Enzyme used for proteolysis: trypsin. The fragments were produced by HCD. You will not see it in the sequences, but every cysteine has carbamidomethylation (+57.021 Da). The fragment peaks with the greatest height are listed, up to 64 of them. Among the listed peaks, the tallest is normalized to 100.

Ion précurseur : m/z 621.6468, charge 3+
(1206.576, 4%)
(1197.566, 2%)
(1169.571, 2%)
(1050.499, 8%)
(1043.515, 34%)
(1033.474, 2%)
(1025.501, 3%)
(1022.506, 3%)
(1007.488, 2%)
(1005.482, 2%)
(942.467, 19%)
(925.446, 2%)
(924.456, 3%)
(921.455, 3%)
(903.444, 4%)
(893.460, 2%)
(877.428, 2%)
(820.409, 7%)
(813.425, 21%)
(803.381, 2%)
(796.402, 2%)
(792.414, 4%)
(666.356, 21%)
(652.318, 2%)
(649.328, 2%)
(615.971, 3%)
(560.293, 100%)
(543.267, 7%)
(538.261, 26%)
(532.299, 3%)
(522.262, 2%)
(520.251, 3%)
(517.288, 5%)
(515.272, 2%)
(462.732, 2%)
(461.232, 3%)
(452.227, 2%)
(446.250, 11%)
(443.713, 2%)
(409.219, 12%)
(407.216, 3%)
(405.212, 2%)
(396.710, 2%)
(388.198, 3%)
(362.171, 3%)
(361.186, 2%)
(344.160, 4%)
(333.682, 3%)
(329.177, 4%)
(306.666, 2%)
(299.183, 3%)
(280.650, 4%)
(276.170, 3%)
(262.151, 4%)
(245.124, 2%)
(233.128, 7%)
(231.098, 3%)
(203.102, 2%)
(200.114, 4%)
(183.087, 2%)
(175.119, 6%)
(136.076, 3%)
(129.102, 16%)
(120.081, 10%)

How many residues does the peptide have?
14 residues long.

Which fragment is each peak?
- 175.119: y1 +R
- 262.151: y2 +S
- 409.219: y3 +F
- 538.261: y4 +E
- 666.356: y5 +K
- 333.682: y5++
- 813.425: y6 +F
- 407.216: y6++
- 942.467: y7 +E
- 1043.515: y8 +T
- 522.262: y8++
- 1206.576: y9 +Y
- 652.318: y10++ +P
- 200.114: b1 +(carb)-R
- 299.183: b2 +V
- 446.250: b3 +F
- 560.293: b4 +N
- 280.650: b4++
- 329.177: b5++ +P
- 820.409: b6 +Y
- 921.455: b7 +T
- 461.232: b7++
- 1050.499: b8 +E
- 1197.566: b9 +F
- 245.124: y2-NH3
- 520.251: y4-H2O
- 649.328: y5-NH3
- 796.402: y6-NH3
- 924.456: y7-H2O
- 925.446: y7-NH3
- 462.732: y7-H2O++
- 1025.501: y8-H2O
- 543.267: b4-NH3
- 803.381: b6-NH3
- 903.444: b7-H2O
- 452.227: b7-H2O++
- 1033.474: b8-NH3
- 532.299: a4
- 792.414: a6
- 893.460: a7
- 1022.506: a8
- 1169.571: a9
- 615.971: prec-NH3+++
- 203.102: int(TE-CO)
- 231.098: int(TE)
- 276.170: int(FK)
- 344.160: int(PYT-H2O)
- 361.186: int(VFN)
- 362.171: int(PYT)
- 405.212: int(EFK)
- 120.081: immonium F
- 136.076: immonium Y

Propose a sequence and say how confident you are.
(carb)-RVFNPYTEFKEFSR
Chance of being right: 0.99
Lower-ranked matches: none in contention

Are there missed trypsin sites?
Missed cleavages: 2; C-terminal to R1 and K10.

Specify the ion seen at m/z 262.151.
That's y2 at m/z 262.151, in other words the last 2 residues (SR), charge 1+.